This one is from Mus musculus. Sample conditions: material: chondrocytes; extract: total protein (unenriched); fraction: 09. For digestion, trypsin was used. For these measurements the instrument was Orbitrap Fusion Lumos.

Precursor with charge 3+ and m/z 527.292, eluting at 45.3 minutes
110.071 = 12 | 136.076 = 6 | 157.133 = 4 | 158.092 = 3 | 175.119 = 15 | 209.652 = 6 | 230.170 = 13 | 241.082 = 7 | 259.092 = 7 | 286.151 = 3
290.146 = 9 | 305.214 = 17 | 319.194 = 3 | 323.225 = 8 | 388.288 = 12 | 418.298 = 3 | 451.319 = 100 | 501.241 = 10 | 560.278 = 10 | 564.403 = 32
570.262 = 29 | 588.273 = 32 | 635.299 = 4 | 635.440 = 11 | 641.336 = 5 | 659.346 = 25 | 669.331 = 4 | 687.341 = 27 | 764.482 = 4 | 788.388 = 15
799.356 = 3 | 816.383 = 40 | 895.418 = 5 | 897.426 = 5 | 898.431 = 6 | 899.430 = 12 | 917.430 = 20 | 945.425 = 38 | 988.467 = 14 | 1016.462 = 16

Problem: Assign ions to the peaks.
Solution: 451.319 (y(1)) | 816.383 (b(7)) | 945.425 (b(8)) | 588.273 (b(5)) | 564.403 (y(2)) | 570.262 (b(5)-H2O) | 687.341 (b(6)) | 659.346 (a(6)) | 917.430 (a(8)) | 305.214 (whole tag) | 1016.462 (b(9)) | 788.388 (a(7)) | 988.467 (a(9)) | 635.440 (y(3)) | 501.241 (b(4)) | 560.278 (a(5)) | 259.092 (int. EE) | 241.082 (int. EE-H2O) | 669.331 (b(6)-H2O) | 764.482 (y(4)) | 286.151 (b(2)) | 799.356 (b(7)-NH3)

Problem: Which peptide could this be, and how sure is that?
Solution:
1) RESQSVEEALK(tmtpro) [99%]

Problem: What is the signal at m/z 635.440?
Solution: Ion y(3) is the peak at m/z 635.440: the last 3 residues (ALK), charge 1+.

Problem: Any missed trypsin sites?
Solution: Yes, 1; the enzyme did not cut after R1.

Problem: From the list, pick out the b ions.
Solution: b2, b4, b5, b6, b7, b8 and b9.